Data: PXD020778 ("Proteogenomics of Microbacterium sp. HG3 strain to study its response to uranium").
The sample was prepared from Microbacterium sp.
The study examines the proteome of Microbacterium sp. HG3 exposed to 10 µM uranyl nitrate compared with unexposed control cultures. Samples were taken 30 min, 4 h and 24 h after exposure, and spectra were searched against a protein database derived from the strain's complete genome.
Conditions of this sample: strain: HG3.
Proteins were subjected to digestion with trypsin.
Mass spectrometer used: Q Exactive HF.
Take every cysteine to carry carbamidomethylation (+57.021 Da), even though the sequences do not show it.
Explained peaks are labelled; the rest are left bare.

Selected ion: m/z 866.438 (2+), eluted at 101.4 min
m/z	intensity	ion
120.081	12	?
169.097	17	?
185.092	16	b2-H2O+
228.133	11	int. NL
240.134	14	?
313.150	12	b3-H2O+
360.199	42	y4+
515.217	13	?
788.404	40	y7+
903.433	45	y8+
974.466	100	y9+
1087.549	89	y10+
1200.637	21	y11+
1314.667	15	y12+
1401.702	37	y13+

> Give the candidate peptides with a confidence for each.
TTQSNLLADWLEGAGR [secure, 99%]